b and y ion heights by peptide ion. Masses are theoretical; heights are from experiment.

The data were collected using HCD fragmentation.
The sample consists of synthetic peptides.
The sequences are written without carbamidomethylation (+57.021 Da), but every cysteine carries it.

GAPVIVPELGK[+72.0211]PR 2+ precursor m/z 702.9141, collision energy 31
(868.49, 100) y7
(175.12, 58) y1
(967.56, 33) y8
(325.19, 25) b4
(438.27, 21) b5
(1080.64, 15) y9
(537.34, 11) b6
(226.12, 11) b3
(642.39, 7) y5
(529.31, 5) y4
(1179.71, 4) y10
(434.75, 3) y7^2
(129.07, 3) b2
(771.44, 2) y6
(638.88, 1) y11^2
(472.29, 1) y3
(876.52, 1) b9
(1276.76, 1) y11

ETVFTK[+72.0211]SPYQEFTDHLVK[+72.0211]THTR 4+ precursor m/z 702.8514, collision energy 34
(972.48, 100) y15^2
(231.10, 88) b2
(714.39, 74) y5
(813.46, 69) y6
(1016.00, 66) y16^2
(923.96, 48) y14^2
(175.12, 47) y1
(713.88, 45) y11^2
(514.27, 43) y4
(926.54, 42) y7
(842.43, 42) y13^2
(778.40, 40) y12^2
(778.40, 40) b6
(330.17, 33) b3
(1063.60, 31) y8
(413.23, 26) y3
(648.66, 22) y15^3
(640.34, 22) y10^2
(1279.68, 22) y10
(532.30, 22) y8^2
(1426.74, 14) y11
(276.17, 13) y2
(1116.06, 11) y17^2
(476.25, 9) y11^3
(865.43, 9) b7
(589.82, 9) y9^2
(778.06, 9) y18^3
(563.28, 8) b9^2
(616.31, 7) y14^3
(477.23, 7) b4

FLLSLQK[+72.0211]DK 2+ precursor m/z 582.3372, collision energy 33
(903.51, 100) y7
(790.43, 82) y6
(261.16, 59) b2
(462.26, 29) y3
(703.40, 25) y5
(590.31, 17) y4
(147.11, 14) y1
(1016.60, 13) y8
(262.14, 5) y2
(452.26, 3) y7^2

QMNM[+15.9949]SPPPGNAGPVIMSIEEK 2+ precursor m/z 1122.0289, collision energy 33
(1538.79, 100) y15
(818.42, 92) y16^2
(1635.84, 85) y16
(1441.74, 64) y14
(769.90, 58) y15^2
(736.35, 45) y6
(1102.58, 41) y10
(849.44, 34) y7
(405.20, 31) y3
(1173.62, 31) y11
(147.11, 31) y1
(518.28, 30) y4
(605.31, 29) y5
(1045.56, 25) y9
(276.16, 21) y2
(1287.66, 16) y12
(1344.68, 15) y13
(374.15, 13) b3
(1638.74, 12) b16
(260.11, 12) b2
(521.18, 11) b4
(608.22, 11) b5
(721.37, 11) y14^2
(1141.48, 10) b11

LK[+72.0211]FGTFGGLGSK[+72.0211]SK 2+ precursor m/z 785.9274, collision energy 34
(1257.65, 100) y12
(314.21, 73) b2
(1110.58, 50) y11
(805.44, 44) y8
(952.51, 35) y9
(578.31, 32) y5
(147.11, 22) y1
(748.42, 19) y7
(1053.56, 14) y10
(434.26, 13) y3
(521.29, 13) y4
(691.40, 11) y6
(234.14, 10) y2
(461.28, 9) b3

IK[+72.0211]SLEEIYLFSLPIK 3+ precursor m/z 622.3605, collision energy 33
(357.25, 100) y3
(704.43, 92) y6
(817.52, 52) y7
(772.41, 46) b6
(557.37, 33) y5
(980.58, 31) y8
(147.11, 30) y1
(885.49, 25) b7
(314.21, 19) b2
(260.20, 19) y2
(401.24, 15) b3
(470.33, 15) y4
(643.37, 11) b5
(1048.56, 7) b8
(514.32, 6) b4
(201.12, 5) b3^2
(443.25, 5) b7^2
(524.78, 2) b8^2
(386.71, 2) b6^2
(1093.67, 2) y9
(322.19, 2) b5^2
(352.72, 2) y6^2

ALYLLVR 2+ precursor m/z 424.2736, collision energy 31
(663.42, 100) y5
(500.36, 48) y4
(387.27, 37) y3
(185.13, 28) b2
(175.12, 15) y1
(274.19, 9) y2
(348.19, 8) b3
(332.21, 3) y5^2
(776.50, 3) y6
(461.28, 2) b4
(673.43, 1) b6
(574.36, 1) b5
(388.76, 1) y6^2

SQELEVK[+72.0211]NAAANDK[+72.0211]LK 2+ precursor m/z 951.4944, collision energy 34
(216.10, 100) b2
(345.14, 71) b3
(1216.65, 66) y10
(1016.54, 57) y9
(147.11, 56) y1
(1315.72, 50) y11
(902.49, 46) y8
(760.42, 38) y6
(460.31, 37) y3
(1444.76, 34) y12
(587.27, 31) b5
(458.22, 31) b4
(831.46, 30) y7
(689.38, 29) y5
(658.36, 28) y11^2
(1000.49, 25) b8
(260.20, 18) y2

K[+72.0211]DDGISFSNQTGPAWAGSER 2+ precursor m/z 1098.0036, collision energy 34
(175.12, 100) y1
(519.25, 99) y5
(930.44, 98) y9
(448.22, 74) y4
(1031.49, 71) y10
(488.20, 70) b4
(873.42, 66) y8
(316.15, 63) b2
(705.33, 44) y6
(1360.62, 38) y13
(431.18, 33) b3
(1594.72, 32) y15
(1159.55, 29) y11
(1507.69, 20) y14
(391.19, 12) y3

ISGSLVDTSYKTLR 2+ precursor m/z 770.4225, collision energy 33
(1082.58, 100) y9
(175.12, 51) y1
(1282.70, 50) y11
(258.14, 39) b3
(1195.67, 34) y10
(201.12, 24) b2
(345.18, 21) b4
(641.85, 20) y11^2
(598.34, 12) y10^2
(458.26, 8) b5
(288.20, 7) y2
(1365.73, 6) b13
(1023.50, 5) b10